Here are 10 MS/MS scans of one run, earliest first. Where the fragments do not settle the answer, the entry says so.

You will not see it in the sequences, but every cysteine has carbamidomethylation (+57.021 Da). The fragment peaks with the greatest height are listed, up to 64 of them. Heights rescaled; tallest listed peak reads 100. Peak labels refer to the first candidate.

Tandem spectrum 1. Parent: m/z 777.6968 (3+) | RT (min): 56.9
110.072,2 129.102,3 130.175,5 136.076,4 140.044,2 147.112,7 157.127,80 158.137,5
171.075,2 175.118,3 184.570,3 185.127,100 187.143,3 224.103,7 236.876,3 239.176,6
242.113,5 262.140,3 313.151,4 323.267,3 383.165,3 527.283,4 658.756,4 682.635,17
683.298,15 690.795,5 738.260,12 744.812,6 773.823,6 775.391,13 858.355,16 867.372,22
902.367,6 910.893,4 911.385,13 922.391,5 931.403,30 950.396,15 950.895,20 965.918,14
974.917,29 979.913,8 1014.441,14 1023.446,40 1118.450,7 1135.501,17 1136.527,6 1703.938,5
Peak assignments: imm(H) 110.072; y1-H2O 129.102; y1 147.112; b2 185.127; internal PSG-H2O 224.103; internal PSG 242.113; y2 262.140; internal PSGA 313.151; internal TGSH 383.165; y19 3+ 682.635; y12 2+ 744.812; y6 775.391; y15-H2O 2+ 858.355; y15 2+ 867.372; y17-H2O 2+ 922.391; y17 2+ 931.403; y18-H2O 2+ 965.918; y18 2+ 974.917; y19-H2O 2+ 1014.441; y19 2+ 1023.446; y9 1135.501
Potential peptides:
  AIVPSGASTGSHEACELRDEDK selected as M+2 | highly likely, 90%

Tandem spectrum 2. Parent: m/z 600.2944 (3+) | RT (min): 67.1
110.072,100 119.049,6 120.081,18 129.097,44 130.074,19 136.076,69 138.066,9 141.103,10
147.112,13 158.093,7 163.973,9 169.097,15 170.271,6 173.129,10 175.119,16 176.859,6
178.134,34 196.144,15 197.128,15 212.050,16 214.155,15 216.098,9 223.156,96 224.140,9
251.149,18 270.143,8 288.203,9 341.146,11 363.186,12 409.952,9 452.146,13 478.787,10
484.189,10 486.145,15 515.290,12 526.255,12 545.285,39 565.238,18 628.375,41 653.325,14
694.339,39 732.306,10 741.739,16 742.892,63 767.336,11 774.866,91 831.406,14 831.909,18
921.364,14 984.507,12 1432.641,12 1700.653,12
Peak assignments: imm(H) 110.072; y1-NH3 158.093; y1 175.119; a2 223.156; b2 251.149; y5 515.290; y11 2+ 545.285; y6 628.375; y13 2+ 653.325; y16 2+ 774.866; y17 2+ 831.406; y17 2+ isotope 831.909
Potential peptides:
  HIGADTDVPAGDIGVSPR, carrying a sodium ion in place of a proton (+21.982 Da) at an undetermined site | about even, 40%

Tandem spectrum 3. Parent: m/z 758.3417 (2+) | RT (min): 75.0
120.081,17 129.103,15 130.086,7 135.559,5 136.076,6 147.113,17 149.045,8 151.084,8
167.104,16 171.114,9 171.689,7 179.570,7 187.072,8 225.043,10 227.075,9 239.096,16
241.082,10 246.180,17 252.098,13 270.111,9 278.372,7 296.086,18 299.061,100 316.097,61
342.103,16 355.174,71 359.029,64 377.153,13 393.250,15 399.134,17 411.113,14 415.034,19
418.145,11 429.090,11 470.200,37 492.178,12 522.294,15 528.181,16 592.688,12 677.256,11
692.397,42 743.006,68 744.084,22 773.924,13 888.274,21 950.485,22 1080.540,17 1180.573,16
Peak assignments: imm(F) 120.081; y1-H2O 129.103; y1-NH3 130.086; y1 147.113; b2 187.072; y2 246.180; b3-H2O 316.097; y3 393.250; y4 522.294; y6 692.397; y8 950.485; y10 1180.573
Potential peptides:
  EGM(+15.99)TEEEGIEFVK selected as M+2 | almost certain, 99%

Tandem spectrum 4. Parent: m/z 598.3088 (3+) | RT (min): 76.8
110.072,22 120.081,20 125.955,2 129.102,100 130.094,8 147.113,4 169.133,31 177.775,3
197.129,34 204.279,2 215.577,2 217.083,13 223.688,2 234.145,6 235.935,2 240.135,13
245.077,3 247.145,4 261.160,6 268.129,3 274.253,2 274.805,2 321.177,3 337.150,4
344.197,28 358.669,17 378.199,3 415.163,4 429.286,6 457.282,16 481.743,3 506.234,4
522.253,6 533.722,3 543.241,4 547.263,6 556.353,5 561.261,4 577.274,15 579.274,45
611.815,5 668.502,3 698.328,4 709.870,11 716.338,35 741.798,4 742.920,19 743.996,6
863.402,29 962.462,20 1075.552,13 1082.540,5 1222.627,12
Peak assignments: imm(H) 110.072; imm(F) 120.081; y1-H2O 129.102; y1 147.113; internal PV-CO 169.133; internal PV 197.129; a2 217.083; y2 234.145; b2 245.077; internal VF 247.145; internal FL 261.160; y3 321.177; internal PVF 344.197; y8 2+ 358.669; y4 378.199; internal PVFL 457.282; y10 2+ 481.743; y6 522.253; internal PVFLV 556.353; y7-H2O 561.261; y7 579.274; y12 2+ 611.815; y8-H2O 698.328; y14 2+ 709.870; y8 716.338; y9 863.402; y10 962.462; y11 1075.552; y12 1222.627
Potential peptides:
  DEKPVFLVFHGGSGSSK selected as M+2 | almost certain, 99%

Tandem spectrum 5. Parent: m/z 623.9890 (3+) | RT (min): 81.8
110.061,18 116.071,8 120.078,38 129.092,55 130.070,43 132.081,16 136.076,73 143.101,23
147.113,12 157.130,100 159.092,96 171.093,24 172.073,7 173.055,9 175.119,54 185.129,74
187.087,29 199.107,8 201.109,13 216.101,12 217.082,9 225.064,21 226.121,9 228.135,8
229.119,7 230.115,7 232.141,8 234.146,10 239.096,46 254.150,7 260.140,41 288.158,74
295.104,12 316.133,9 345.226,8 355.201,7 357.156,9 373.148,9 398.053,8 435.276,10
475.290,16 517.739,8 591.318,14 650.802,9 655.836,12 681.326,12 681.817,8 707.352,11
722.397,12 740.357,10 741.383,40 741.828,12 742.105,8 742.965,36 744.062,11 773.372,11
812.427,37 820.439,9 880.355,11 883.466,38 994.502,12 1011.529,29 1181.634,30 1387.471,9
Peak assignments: y1 147.113; imm(W) 159.092; b2 185.129; y2 234.146; b3-H2O 254.150; b4-H2O 355.201; y4 475.290; y11 2+ 591.318; y12 2+ 655.836; y13-NH3 2+ 740.357; y6 741.383; y7 812.427; y8 883.466; y9-NH3 994.502; y9 1011.529; y11 1181.634
Potential peptides:
  LASTWEGIQAAHELQSK selected as M+1 | almost certain, 99%

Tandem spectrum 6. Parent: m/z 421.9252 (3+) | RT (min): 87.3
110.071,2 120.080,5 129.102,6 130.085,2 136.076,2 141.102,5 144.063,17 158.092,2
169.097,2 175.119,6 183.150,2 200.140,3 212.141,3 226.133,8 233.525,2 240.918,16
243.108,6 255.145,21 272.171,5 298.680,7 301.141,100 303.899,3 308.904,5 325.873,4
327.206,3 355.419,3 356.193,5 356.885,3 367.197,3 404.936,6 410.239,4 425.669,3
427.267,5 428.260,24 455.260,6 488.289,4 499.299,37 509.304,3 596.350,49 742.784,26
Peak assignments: internal PA-CO 141.102; y1-NH3 158.092; internal PA 169.097; y1 175.119; b3 243.108; y2-NH3 255.145; y2 272.171; y6 2+ 298.680; b4 356.193; a5 427.267; y4 428.260; b5 455.260; y5 499.299; y6 596.350
Potential peptides:
  GANIVVIPAGVPR selected as M+1 | almost certain, 99%

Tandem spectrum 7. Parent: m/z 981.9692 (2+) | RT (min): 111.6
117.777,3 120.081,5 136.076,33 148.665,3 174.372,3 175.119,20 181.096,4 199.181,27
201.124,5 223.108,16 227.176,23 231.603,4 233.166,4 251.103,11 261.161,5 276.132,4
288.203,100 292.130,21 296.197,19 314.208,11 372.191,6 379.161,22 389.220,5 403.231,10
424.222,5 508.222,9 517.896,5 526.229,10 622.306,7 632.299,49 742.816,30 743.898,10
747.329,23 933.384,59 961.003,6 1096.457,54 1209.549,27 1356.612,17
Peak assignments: imm(F) 120.081; imm(Y) 136.076; y1 175.119; a2 199.181; internal LS 201.124; internal SY-CO 223.108; b2 227.176; internal FL-CO 233.166; internal SY 251.103; internal FL 261.161; internal QF 276.132; y2 288.203; internal YQ 292.130; b3-H2O 296.197; b3 314.208; internal SYQ 379.161; internal QFL 389.220; y3 403.231; internal FLY 424.222; internal SYQF 526.229; y6 632.299; y7 747.329; y9 933.384; y10 1096.457; y11 1209.549; y12 1356.612
Potential peptides:
  LLSYQFLYGEDGGDDIR selected as M+2 | almost certain, 99%

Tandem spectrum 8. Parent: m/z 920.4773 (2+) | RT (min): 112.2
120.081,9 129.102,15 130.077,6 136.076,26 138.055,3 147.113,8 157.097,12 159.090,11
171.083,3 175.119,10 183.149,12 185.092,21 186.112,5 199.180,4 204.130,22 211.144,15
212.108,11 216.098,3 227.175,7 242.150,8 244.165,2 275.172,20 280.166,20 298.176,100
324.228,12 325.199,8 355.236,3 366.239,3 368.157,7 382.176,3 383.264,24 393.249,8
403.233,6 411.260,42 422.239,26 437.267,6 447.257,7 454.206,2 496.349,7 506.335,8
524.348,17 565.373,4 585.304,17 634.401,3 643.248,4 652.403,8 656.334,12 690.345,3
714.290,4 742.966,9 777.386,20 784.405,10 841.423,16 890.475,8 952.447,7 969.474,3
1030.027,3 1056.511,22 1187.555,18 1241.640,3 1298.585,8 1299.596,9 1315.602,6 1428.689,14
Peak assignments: imm(F) 120.081; y1-H2O 129.102; imm(Y) 136.076; y1 147.113; a2 157.097; internal PL-CO 183.149; b2 185.092; internal LI-CO 199.180; y2 204.130; internal PL 211.144; internal SQ 216.098; internal LI 227.175; internal LQ 242.150; y3 275.172; b3-H2O 280.166; b3 298.176; internal PLI 324.228; internal ILQ 355.236; internal AYF 382.176; a4 383.264; b4-H2O 393.249; b4 411.260; y4 422.239; a5 496.349; b5-H2O 506.335; b5 524.348; internal PLILQ 565.373; y5 585.304; b6-H2O 634.401; b6 652.403; y6 656.334; y8 784.405; y9 841.423; y10-NH3 952.447; y10 969.474; y11 1056.511; y12 1187.555; y13-NH3 1298.585; y13-NH3 isotope 1299.596; y13 1315.602; y14 1428.689
Potential peptides:
  SPLILQMSQGGAAYFAGK selected as M+1 | almost certain, 99%

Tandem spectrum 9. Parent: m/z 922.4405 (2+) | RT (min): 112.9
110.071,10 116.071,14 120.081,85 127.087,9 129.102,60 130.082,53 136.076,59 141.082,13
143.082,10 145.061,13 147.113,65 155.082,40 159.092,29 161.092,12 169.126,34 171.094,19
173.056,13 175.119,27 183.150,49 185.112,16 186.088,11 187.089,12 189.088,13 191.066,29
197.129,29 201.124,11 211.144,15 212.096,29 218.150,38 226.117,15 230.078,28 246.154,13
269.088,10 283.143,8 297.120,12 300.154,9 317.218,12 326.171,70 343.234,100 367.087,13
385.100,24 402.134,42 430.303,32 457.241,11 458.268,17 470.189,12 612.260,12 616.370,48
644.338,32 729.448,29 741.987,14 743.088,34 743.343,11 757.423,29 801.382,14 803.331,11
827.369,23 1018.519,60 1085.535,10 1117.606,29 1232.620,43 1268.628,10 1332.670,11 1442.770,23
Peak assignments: y1-H2O 129.102; a2 145.061; y1 147.113; b2 173.056; y2-NH3 201.124; y2 218.150; b3-H2O 269.088; internal EIG 300.154; y3 317.218; internal DPL 326.171; b4-NH3 385.100; y4 430.303; b6 612.260; y6 616.370; y7 729.448; y9 1018.519; y10 1117.606; y11 1232.620; y13 1442.770
Potential peptides:
  GDNDPLDVCEIGELVAK | almost certain, 99%

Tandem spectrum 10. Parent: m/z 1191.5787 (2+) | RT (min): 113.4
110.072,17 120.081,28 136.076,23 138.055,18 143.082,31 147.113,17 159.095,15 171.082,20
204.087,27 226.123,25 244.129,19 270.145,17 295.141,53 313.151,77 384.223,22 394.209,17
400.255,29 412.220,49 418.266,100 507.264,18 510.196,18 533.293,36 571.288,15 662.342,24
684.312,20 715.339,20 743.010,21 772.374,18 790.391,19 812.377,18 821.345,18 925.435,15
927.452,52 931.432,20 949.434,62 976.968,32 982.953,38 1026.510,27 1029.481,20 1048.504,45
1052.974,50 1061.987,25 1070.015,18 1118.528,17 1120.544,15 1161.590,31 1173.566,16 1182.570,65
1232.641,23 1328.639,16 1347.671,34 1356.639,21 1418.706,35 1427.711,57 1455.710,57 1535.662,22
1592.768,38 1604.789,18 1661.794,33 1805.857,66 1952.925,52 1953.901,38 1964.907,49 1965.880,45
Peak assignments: nothing assigned
Potential peptides: no peptide assigned

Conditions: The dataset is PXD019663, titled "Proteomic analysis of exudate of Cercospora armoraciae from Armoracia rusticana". The sample was obtained from Cercospora armoraciae. The peptides result from digestion with trypsin. Measured on Orbitrap Fusion Lumos.